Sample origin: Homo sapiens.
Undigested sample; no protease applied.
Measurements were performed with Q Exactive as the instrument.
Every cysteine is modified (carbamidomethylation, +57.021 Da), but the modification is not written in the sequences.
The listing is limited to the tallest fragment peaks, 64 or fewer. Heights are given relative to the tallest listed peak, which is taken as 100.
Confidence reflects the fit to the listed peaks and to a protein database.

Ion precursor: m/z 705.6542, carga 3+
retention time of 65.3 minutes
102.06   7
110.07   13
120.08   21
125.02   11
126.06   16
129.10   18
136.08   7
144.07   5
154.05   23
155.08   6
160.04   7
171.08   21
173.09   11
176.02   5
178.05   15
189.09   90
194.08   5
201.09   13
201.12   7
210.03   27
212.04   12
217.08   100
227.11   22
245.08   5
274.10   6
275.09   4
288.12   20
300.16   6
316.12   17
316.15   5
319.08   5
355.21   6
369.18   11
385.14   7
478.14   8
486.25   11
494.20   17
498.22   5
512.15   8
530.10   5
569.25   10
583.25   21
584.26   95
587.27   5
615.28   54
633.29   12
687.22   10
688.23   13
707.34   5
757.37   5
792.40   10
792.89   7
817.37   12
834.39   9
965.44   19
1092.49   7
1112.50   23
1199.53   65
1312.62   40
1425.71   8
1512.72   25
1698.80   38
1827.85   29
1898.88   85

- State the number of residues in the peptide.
  It has 19 residues.

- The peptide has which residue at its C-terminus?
  Alanine, A.

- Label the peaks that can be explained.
  227.11  y2
355.21  y3
486.25  y4
834.39  y7
965.44  y8
1112.50  y9
1199.53  y10
1312.62  y11
1425.71  y12
792.40  y14++
1698.80  y15
1827.85  y16
1898.88  y17
217.08  b2
288.12  b3
817.37  y7-NH3
189.09  a2
173.09  EA-CO internal
201.09  EA internal
201.12  SL internal
245.08  ED internal
274.10  DAS internal
316.12  AED internal
102.06  immonium E
110.07  immonium H
120.08  immonium F
136.08  immonium Y

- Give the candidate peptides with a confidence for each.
  SEAEDASLLSFMQGYMKHA
Confidence: 99%